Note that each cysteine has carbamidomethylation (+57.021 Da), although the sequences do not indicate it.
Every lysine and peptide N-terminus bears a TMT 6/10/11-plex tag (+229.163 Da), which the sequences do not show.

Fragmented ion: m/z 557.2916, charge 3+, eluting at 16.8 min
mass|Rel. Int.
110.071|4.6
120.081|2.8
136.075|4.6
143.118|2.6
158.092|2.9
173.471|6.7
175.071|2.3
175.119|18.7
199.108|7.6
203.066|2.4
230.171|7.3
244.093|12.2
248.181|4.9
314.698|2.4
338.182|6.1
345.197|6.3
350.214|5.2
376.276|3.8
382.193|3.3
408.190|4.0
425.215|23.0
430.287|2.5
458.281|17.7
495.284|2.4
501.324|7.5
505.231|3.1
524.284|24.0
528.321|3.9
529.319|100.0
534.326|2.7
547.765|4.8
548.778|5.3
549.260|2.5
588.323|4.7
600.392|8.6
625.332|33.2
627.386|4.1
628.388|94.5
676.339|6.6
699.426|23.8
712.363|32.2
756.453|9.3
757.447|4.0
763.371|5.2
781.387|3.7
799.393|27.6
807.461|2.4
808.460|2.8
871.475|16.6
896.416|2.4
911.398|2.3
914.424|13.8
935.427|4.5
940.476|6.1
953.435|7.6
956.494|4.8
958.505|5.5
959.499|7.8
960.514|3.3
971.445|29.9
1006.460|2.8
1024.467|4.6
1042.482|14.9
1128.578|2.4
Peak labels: b3 529.319, b4 628.388, y5 625.332, y6 712.363, y9 971.445, y7 799.393, y4 524.284, b5 699.426, y3 425.215, y1 175.119, b2 458.281, b7 871.475, y10 1042.482, y8 914.424, int(AGD) 244.093, b6 756.453, a4 600.392, y9-H2O 953.435, a3 501.324, intact tag 230.171, b1 345.197, y2 338.182, b8 958.505, imm Y 136.075, y10-H2O 1024.467, y3-NH3 408.190, y7-H2O 781.387, y1-NH3 158.092, a2 430.287, y8-H2O 896.416, b10-H2O 1128.578, int(DS) 203.066, int(SS) 175.071
Top candidate: DLAVAGDSSTVSYR
Probability: 0.99
Other possibilities: none
Modifications: only the fixed ones; Chemical formula: C68[13C]4H117N18[15N]O26; Calculated monoisotopic mass: 1668.8522 Da; Mass error: +0.5 ppm; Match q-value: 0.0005; From protein: CoA carboxyltransferase N-terminal domain-containing protein (CHLRE_12g484000v5, A0A2K3D1L8); Protein positions: 367-380; Protein's organism: Chlamydomonas reinhardtii; Stretches of unproven order: none

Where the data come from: The sample under study is from Chlamydomonas reinhardtii. Recorded for this sample: material: extracellular vesicles from culture medium. Digested with trypsin. Mass spectrometer Orbitrap Fusion, fragmentation HCD.